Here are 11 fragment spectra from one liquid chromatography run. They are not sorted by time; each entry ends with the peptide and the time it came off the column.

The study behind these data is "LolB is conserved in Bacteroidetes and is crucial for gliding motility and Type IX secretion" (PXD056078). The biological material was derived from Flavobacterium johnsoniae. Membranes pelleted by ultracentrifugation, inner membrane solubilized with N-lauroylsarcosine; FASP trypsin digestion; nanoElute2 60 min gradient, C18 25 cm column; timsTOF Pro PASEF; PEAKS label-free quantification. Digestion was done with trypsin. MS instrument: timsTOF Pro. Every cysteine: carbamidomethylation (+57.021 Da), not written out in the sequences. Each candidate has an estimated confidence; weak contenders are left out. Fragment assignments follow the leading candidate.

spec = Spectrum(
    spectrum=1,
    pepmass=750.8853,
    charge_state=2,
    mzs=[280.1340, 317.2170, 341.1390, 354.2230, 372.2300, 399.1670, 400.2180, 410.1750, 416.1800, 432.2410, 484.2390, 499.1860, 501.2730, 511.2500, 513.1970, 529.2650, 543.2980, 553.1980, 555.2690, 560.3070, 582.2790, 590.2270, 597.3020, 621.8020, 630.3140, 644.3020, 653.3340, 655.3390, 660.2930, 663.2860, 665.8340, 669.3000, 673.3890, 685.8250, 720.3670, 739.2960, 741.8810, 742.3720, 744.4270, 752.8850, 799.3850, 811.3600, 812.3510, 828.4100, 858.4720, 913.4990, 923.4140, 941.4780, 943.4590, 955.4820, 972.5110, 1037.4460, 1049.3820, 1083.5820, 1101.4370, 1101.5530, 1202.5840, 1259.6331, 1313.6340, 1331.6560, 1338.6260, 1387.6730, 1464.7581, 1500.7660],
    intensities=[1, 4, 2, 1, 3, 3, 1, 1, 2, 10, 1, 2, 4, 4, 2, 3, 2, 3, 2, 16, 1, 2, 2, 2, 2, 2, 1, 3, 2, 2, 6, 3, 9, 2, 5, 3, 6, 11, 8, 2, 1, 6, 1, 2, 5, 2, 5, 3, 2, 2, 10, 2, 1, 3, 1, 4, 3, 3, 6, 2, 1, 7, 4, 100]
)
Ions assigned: [(317.2170, "y3 +LGK"), (432.2410, "y4 +D"), (560.3070, "y5 +Q"), (673.3890, "y6 +I"), (744.4270, "y7 +A"), (858.4720, "y8 +N"), (972.5110, "y9 +N"), (1101.5530, "y10 +E"), (1202.5840, "y11 +T"), (1259.6331, "y12 +G"), (630.3140, "y12^2"), (665.8340, "y13^2 +A"), (1387.6730, "y14 +G"), (400.2180, "b5"), (529.2650, "b6 +E"), (941.4780, "b10"), (955.4820, "y9-NH3"), (621.8020, "y12-NH3^2"), (1313.6340, "y13-NH3"), (685.8250, "y14-NH3^2"), (511.2500, "b6-H2O"), (811.3600, "b9-NH3"), (741.8810, "p-H2O^2"), (742.3720, "p-NH3^2"), (1500.7660, "p")]
Interpretation: LGAGTENNAIQDLGK
P(correct): 99%
Competing matches: none
Eluted at 28.5 min

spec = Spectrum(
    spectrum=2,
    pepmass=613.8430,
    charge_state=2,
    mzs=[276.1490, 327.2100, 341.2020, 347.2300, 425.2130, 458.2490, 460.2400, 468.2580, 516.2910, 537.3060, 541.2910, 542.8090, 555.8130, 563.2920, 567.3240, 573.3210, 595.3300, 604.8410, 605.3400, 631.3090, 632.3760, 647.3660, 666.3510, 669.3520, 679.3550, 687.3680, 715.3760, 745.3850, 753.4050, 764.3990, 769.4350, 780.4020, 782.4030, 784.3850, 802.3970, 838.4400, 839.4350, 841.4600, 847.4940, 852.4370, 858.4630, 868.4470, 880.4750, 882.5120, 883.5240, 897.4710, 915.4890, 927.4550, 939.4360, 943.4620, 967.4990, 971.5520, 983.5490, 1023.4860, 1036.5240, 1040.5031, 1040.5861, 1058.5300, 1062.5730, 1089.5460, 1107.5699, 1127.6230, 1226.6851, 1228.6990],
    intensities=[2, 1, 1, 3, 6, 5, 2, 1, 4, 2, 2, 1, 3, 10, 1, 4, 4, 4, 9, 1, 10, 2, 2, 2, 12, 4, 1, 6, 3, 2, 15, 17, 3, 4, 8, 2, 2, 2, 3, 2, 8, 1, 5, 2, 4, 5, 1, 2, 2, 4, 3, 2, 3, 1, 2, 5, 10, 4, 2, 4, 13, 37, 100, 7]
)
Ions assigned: [(347.2300, "y3 +SIK"), (632.3760, "y5 +WV"), (769.4350, "y6 +H"), (882.5120, "y7 +L"), (983.5490, "y8 +T"), (1040.5861, "y9 +G"), (1127.6230, "y10 +S"), (595.3300, "b6"), (880.4750, "b8 +WV"), (967.4990, "b9 +S"), (1062.5730, "b10-H2O"), (567.3240, "a6"), (604.8410, "p-H2O^2"), (605.3400, "p-NH3^2"), (1226.6851, "p")]
Interpretation: VSGTLHWVSIK
P(correct): 90%
Competing matches: none
Eluted at 32.4 min

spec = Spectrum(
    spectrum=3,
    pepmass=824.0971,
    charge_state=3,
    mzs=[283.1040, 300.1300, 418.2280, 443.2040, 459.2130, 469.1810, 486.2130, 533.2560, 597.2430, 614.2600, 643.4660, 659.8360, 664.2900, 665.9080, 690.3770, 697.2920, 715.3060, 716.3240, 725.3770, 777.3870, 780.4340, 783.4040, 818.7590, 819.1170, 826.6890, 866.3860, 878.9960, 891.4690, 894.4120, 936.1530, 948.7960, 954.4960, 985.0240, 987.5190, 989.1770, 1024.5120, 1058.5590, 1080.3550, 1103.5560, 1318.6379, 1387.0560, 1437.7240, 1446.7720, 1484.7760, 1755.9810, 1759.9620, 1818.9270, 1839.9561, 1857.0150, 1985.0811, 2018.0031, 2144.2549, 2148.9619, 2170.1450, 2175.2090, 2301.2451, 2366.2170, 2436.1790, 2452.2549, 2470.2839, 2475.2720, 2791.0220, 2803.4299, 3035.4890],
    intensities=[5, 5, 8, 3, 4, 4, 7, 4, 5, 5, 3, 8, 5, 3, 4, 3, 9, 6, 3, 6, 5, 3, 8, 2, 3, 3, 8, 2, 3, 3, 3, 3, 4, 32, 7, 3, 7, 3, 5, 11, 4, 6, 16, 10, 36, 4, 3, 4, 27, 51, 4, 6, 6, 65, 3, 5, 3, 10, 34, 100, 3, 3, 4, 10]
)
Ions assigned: [(418.2280, "y4"), (533.2560, "y5 +D"), (664.2900, "y6 +M"), (777.3870, "y7 +L"), (987.5190, "y9 +PI"), (1058.5590, "y10 +A"), (659.8360, "y12^2 +PY"), (1446.7720, "y13 +K"), (780.4340, "y14^2 +I"), (1755.9810, "y16 +PV"), (1857.0150, "y17 +T"), (1985.0811, "y18 +Q"), (300.1300, "b3 +NGQ"), (486.2130, "b4 +W"), (614.2600, "b5 +Q"), (715.3060, "b6 +T"), (1024.5120, "b9 +PVI"), (1839.9561, "y17-NH3"), (283.1040, "b3-NH3"), (469.1810, "b4-NH3"), (597.2430, "b5-NH3"), (697.2920, "b6-H2O"), (894.4120, "b8-NH3"), (2470.2839, "p"), (443.2040, "int(QWQ)")]
Interpretation: NGQWQTPVIKPYAPILMDPSSK
P(correct): 99%
Competing matches: none
Eluted at 45.9 min

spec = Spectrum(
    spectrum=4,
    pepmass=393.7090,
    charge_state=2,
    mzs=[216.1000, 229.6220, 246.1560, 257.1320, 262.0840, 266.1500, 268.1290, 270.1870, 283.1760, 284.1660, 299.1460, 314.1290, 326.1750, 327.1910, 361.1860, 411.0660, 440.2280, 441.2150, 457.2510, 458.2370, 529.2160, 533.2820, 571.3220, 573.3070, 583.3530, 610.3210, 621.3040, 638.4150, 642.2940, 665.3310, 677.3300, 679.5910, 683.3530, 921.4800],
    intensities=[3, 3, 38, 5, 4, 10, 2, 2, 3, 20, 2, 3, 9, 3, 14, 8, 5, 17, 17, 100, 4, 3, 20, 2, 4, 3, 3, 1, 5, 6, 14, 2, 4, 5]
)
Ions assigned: [(246.1560, "y2 +AR"), (361.1860, "y3 +D"), (458.2370, "y4 +P"), (229.6220, "y4^2"), (571.3220, "y5 +I"), (216.1000, "b2 +NT"), (440.2280, "y4-H2O"), (441.2150, "y4-NH3"), (326.1750, "int(IPD)")]
Interpretation: NTIPDAR
P(correct): 99%
Competing matches: none
Eluted at 12.7 min

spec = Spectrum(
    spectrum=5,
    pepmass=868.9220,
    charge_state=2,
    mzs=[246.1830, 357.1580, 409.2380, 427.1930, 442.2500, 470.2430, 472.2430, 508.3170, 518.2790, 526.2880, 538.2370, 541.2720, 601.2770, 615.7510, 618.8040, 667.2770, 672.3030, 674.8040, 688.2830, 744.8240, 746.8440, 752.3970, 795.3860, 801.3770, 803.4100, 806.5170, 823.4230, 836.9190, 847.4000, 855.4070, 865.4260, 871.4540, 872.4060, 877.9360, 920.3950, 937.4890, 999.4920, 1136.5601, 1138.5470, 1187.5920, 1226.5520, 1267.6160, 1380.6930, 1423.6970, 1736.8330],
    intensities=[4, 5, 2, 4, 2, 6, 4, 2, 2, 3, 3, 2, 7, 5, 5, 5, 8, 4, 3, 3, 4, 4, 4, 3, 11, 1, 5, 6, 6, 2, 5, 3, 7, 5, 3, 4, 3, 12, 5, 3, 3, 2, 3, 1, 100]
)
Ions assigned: [(246.1830, "y2 +VK"), (409.2380, "y3 +Y"), (508.3170, "y4 +V"), (865.4260, "y7 +NNE"), (1136.5601, "y10 +AEA"), (1267.6160, "y11 +M"), (1380.6930, "y12 +L"), (803.4100, "y14^2 +PQ"), (357.1580, "b3 +MPQ"), (470.2430, "b4 +L"), (601.2770, "b5 +M"), (801.3770, "b7 +AE"), (872.4060, "b8 +A"), (442.2500, "a4")]
Interpretation: MPQLMAEANNEVYVK
P(correct): 99%
Competing matches: none
Eluted at 37.5 min

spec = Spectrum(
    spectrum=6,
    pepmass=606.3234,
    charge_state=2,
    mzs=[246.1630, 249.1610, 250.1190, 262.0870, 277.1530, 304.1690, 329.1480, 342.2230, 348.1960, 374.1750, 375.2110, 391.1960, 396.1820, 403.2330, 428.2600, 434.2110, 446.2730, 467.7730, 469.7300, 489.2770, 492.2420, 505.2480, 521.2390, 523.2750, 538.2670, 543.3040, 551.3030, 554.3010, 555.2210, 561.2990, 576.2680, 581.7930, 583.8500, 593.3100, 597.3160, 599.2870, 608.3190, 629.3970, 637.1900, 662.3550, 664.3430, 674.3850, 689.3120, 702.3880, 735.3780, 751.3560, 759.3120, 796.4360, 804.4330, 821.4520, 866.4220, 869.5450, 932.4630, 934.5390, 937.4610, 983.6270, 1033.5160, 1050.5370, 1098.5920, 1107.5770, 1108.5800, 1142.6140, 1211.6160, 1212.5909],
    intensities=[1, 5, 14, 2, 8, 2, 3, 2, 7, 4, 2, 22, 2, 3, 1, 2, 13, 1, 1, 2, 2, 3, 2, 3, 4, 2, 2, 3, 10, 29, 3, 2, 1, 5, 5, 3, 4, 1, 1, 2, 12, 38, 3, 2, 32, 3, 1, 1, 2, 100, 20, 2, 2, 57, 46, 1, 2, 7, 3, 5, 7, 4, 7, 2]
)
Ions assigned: [(446.2730, "y4"), (561.2990, "y5 +D"), (674.3850, "y6 +L"), (821.4520, "y7 +F"), (934.5390, "y8 +L"), (467.7730, "y8^2"), (391.1960, "b3 +NYL"), (538.2670, "b4 +F"), (428.2600, "y4-H2O"), (804.4330, "y7-NH3"), (374.1750, "b3-NH3"), (521.2390, "b4-NH3"), (250.1190, "a2"), (597.3160, "p-H2O^2"), (249.1610, "int(YL-CO)"), (277.1530, "int(YL)")]
Interpretation: NYLFLDVTAR
P(correct): 99%
Competing matches: none
Eluted at 44.4 min

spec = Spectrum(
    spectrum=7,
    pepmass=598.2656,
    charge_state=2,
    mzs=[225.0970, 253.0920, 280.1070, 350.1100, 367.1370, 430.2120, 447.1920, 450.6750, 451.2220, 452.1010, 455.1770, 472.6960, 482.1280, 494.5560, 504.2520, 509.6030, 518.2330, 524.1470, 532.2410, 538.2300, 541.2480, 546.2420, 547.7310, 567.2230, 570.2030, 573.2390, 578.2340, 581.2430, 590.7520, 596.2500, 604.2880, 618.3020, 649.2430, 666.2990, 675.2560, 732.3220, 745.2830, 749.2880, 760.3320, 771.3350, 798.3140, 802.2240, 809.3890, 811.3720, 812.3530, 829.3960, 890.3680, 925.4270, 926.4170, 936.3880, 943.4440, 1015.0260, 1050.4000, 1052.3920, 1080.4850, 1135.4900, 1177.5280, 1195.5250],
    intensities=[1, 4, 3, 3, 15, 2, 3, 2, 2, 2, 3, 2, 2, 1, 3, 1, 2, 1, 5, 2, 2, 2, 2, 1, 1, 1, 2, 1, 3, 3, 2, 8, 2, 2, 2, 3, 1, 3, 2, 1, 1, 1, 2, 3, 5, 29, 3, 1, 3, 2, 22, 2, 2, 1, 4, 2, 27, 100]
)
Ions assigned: [(504.2520, "y4"), (618.3020, "y5 +N"), (829.3960, "y7 +PN"), (943.4440, "y8 +N"), (1080.4850, "y9 +H"), (253.0920, "b2 +DH"), (367.1370, "b3 +N"), (578.2340, "b5 +PN"), (749.2880, "b7 +NG"), (430.2120, "y3-NH3"), (812.3530, "y7-NH3"), (926.4170, "y8-NH3"), (532.2410, "y9-NH3^2"), (350.1100, "b3-NH3"), (675.2560, "b6-NH3"), (225.0970, "a2"), (1195.5250, "p")]
Interpretation: DHNPNNGWNK
P(correct): 99%
Competing matches: none
Eluted at 9.7 min

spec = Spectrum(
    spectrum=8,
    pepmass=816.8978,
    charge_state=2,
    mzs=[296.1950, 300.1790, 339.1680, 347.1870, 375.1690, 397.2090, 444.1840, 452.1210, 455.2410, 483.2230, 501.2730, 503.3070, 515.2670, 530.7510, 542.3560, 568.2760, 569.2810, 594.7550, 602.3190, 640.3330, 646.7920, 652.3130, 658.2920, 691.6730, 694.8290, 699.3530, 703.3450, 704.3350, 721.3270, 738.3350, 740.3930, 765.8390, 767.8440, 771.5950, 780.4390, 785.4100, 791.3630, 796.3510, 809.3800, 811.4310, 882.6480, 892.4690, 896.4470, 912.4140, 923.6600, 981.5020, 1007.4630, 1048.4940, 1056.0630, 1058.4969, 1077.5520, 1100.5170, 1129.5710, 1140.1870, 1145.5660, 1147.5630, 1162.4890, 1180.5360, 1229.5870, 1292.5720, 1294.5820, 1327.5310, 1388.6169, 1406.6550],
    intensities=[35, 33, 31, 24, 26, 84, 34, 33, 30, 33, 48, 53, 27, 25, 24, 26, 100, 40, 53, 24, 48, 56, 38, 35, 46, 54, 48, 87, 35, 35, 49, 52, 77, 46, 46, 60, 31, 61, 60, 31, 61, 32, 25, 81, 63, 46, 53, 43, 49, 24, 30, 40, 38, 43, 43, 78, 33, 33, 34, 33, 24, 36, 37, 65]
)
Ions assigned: [(397.2090, "y3 +YSK"), (568.2760, "y5 +NG"), (780.4390, "y7 +LV"), (1058.4969, "y9 +YD"), (1145.5660, "y10 +S"), (1292.5720, "y11 +M(+15.99)"), (646.7920, "y11^2"), (703.3450, "y12^2 +I"), (738.3350, "b6"), (1388.6169, "y12-NH3"), (694.8290, "y12-NH3^2"), (721.3270, "b6-NH3"), (1048.4940, "b9-NH3")]
Interpretation: INIM(+15.99)SYDLVNGYSK
P(correct): 99%
Competing matches: none
Eluted at 37.7 min

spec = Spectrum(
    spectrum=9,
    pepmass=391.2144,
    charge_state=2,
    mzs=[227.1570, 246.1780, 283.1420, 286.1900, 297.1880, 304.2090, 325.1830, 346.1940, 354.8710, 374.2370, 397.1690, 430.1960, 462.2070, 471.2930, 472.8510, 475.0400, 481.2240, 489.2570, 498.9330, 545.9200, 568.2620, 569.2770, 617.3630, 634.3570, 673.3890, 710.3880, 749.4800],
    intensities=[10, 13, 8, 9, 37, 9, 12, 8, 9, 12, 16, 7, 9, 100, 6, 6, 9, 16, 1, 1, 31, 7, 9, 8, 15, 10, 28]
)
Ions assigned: [(246.1780, "y2 +VK"), (374.2370, "y4 +AG"), (471.2930, "y5 +P"), (634.3570, "y6 +Y"), (283.1420, "a2")]
Interpretation: FYPAGVK
P(correct): 99%
Competing matches: none
Eluted at 20.6 min

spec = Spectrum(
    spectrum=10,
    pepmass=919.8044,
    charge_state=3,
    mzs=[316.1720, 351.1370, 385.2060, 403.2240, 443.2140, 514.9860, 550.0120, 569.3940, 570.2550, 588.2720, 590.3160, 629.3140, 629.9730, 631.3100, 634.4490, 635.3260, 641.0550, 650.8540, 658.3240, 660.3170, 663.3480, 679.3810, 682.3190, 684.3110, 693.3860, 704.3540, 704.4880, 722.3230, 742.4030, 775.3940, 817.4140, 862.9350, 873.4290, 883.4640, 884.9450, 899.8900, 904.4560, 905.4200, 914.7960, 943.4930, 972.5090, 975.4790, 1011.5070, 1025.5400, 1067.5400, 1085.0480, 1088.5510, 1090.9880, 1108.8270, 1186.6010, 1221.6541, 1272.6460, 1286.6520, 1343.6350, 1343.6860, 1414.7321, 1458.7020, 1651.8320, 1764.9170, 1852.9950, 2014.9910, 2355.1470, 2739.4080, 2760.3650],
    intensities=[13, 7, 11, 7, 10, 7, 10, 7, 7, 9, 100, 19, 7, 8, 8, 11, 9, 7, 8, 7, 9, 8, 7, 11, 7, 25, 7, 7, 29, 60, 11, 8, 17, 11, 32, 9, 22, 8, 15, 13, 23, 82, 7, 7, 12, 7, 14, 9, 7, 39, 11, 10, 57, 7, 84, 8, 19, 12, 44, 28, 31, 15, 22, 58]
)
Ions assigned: [(590.3160, "y6"), (704.3540, "y7 +N"), (775.3940, "y8 +A"), (975.4790, "y10 +AE"), (1088.5510, "y11 +L"), (1286.6520, "y13 +PT"), (1343.6860, "y14 +G"), (1458.7020, "y15 +D"), (2355.1470, "y23"), (403.2240, "b4"), (629.3140, "b6 +PE"), (742.4030, "b7 +I"), (873.4290, "b8 +M"), (972.5090, "b9 +V"), (1186.6010, "b11 +DV"), (1414.7321, "b13 +LD"), (635.3260, "y13-NH3^2"), (663.3480, "y14-H2O^2"), (884.9450, "y18-NH3^2"), (385.2060, "b4-H2O"), (1651.8320, "b16-H2O"), (1764.9170, "b17-H2O"), (443.2140, "int(DVLD)")]
Interpretation: TITSPEIMVDVLDGPTLAEANPSTASK
P(correct): 99%
Competing matches: none
Eluted at 53.8 min

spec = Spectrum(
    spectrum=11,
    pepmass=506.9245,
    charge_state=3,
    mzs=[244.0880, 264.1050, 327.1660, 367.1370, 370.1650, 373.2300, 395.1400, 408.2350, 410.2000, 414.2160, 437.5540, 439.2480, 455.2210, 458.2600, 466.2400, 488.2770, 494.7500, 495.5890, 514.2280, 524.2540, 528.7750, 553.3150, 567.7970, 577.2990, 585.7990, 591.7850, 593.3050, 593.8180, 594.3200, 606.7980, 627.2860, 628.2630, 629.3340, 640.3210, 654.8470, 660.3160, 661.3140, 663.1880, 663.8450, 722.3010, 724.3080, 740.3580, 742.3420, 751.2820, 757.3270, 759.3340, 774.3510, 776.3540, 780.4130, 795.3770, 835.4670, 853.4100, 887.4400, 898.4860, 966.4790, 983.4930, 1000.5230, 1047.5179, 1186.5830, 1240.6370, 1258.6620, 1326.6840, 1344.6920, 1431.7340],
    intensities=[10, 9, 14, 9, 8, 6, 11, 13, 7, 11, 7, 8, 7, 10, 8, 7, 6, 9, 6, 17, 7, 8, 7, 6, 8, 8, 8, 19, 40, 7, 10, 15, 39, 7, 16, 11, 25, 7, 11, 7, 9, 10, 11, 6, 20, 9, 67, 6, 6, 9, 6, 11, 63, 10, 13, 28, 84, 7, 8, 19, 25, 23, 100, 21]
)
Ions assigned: [(660.3160, "y5"), (774.3510, "y6 +N"), (887.4400, "y7 +L"), (1000.5230, "y8 +L"), (593.8180, "y10^2 +SV"), (629.3340, "y11^2 +A"), (1344.6920, "y12 +S"), (1431.7340, "y13 +S"), (757.3270, "y6-NH3"), (983.4930, "y8-NH3"), (1240.6370, "y11-NH3"), (1326.6840, "y12-H2O"), (663.8450, "y12-H2O^2"), (367.1370, "int(NHD)")]
Interpretation: SSSASVLLNHDFNK
P(correct): 99%
Competing matches: none
Eluted at 28.0 min